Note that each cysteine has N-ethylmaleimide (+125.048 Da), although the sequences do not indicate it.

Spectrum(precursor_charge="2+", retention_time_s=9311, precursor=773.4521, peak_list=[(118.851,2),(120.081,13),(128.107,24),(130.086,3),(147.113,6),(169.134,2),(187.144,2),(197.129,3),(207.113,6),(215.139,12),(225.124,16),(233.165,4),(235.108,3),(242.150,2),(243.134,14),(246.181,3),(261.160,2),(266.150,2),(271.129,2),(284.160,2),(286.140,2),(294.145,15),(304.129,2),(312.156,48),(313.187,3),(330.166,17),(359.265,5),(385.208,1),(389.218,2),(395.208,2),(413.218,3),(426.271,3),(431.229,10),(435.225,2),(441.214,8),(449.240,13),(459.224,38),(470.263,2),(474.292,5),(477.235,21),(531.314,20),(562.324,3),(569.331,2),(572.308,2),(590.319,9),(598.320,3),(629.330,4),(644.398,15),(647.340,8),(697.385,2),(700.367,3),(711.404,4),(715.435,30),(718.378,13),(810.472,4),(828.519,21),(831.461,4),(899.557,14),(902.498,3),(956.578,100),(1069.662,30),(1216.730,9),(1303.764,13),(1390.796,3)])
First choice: (+42.01)-LSSFIGAIAIGDLVK 0.90
Monoisotopic mass: 1544.8814 Da
Precursor mass error: +5.3 ppm
Bond coverage: 14 of 14
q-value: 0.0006
Organism: Drosophila melanogaster
Fragment matches:
- Imm-F, 120.081
- a1, 128.107
- y1-17, 130.086
- y1, 147.113
- SF-28 internal, 207.113
- a2, 215.139
- b2-18, 225.124
- FI-28 internal, 233.165
- SF internal, 235.108
- IGA internal, 242.150
- b2, 243.134
- y2, 246.181
- FI internal, 261.160
- IGD internal, 286.140
- b3-18, 312.156
- GAIA internal, 313.187
- b3, 330.166
- y3, 359.265
- GDLV internal, 385.208
- FIGA internal, 389.218
- SSFI internal, 435.225
- a4, 449.240
- b4-18, 459.224
- y4, 474.292
- b4, 477.235
- y5, 531.314
- a5, 562.324
- b5-18, 572.308
- b5, 590.319
- b6-18, 629.330
- y6, 644.398
- b6, 647.340
- b7-18, 700.367
- y7, 715.435
- b7, 718.378
- y8, 828.519
- b8, 831.461
- y9, 899.557
- b9, 902.498
- y10, 956.578
- y11, 1069.662
- y12, 1216.730
- y13, 1303.764
- y14, 1390.796

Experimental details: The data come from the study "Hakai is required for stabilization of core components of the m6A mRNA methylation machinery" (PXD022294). The sample under study is from Drosophila melanogaster. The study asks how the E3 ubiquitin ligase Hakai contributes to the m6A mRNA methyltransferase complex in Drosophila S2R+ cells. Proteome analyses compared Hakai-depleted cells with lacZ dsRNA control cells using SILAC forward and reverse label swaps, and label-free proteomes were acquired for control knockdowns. Digest: trypsin. Measured on Q Exactive Plus (HCD).